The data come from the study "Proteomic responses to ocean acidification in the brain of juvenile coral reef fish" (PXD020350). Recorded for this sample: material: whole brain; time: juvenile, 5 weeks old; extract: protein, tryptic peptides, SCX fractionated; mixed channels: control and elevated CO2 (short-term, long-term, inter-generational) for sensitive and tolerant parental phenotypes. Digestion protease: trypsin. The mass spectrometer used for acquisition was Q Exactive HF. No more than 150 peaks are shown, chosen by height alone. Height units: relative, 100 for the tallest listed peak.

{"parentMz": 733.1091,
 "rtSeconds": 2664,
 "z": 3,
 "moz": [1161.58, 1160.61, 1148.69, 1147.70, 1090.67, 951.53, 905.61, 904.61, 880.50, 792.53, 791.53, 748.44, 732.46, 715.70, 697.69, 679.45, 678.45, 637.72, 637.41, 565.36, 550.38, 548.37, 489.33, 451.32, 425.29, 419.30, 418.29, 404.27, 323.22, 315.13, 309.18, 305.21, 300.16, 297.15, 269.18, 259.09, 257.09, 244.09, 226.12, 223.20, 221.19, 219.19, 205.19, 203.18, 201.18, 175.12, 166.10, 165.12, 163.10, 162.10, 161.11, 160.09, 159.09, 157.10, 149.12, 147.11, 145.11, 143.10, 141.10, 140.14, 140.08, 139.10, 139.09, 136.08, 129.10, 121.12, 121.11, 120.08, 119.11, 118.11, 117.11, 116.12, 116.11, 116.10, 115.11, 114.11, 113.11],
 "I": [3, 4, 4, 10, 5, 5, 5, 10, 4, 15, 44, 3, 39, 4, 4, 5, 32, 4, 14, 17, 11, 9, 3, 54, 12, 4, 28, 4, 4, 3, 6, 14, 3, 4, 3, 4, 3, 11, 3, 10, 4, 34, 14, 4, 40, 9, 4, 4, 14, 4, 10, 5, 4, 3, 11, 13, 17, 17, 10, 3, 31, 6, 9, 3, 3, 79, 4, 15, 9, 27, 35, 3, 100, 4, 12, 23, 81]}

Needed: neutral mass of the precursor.
The expression (m/z − 1.00728) × 3 evaluates to 2196.305 Da.

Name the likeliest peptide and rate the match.
(itraq8)-IFLIIADGVANESVK(itraq8), probability 99%

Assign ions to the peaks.
451.32 (y1), 550.38 (y2), 637.41 (y3), 880.50 (y5), 951.53 (y6), 418.29 (b1), 565.36 (b2), 678.45 (b3), 791.53 (b4), 904.61 (b5), 1090.67 (b7), 1147.70 (b8), 748.44 (y4-18), 244.09 (internal ADG), 300.16 (internal IAD), 315.13 (internal ANE), 305.21 (cleaved tag), 113.11 (reporter ion), 114.11 (reporter ion), 115.11 (reporter ion), 116.10 (reporter ion), 116.11 (reporter ion), 116.12 (reporter ion), 117.11 (reporter ion), 118.11 (reporter ion), 119.11 (reporter ion), 121.11 (reporter ion), 121.12 (reporter ion), 419.30 (b1 iso1), 679.45 (b3 iso1), 792.53 (b4 iso1)

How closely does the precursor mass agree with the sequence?
m/z calculated: 733.1066. Resulting error: +3.4 ppm.

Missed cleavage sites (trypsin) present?
The peptide contains none.

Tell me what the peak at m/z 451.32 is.
m/z: 451.32 | Ion: y1 | Description: the last residue (K), charge 1+